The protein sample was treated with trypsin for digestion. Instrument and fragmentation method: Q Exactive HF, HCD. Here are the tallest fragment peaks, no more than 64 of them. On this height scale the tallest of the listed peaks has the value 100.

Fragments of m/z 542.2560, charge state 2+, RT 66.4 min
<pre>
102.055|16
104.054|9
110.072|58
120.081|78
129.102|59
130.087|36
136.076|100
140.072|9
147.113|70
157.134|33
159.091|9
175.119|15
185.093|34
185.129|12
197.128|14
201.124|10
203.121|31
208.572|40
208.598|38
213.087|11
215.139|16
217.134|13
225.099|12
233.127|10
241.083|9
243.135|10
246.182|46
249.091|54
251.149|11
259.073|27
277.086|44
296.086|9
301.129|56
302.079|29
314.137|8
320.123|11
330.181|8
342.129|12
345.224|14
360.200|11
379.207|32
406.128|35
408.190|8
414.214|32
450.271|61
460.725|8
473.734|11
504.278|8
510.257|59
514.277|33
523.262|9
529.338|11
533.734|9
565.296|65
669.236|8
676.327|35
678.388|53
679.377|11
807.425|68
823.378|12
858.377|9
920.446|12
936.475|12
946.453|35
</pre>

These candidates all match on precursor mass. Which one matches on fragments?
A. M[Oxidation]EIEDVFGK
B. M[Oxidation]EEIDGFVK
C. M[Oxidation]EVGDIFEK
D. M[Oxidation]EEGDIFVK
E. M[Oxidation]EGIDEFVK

B, i.e. M[Oxidation]EEIDGFVK. The b and y ion matches total 6 for A, 9 for B, 4 for C, 7 for D and 5 for E.

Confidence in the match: 0.99
Ion assignments:
y1: 147.113
y2: 246.182
y4: 450.271
y5: 565.296
y6: 678.388
y7: 807.425
y8: 936.475
b2: 277.086
b3: 406.128
y1-H2O: 129.102
y1-NH3: 130.087
b2-CH4SO: 213.087
b2-H2O: 259.073
b3-CH4SO: 342.129
a2: 249.091
precursor-CH4SO++: 510.257
DGF internal: 320.123
immonium E: 102.055
immonium M: 104.054
immonium F: 120.081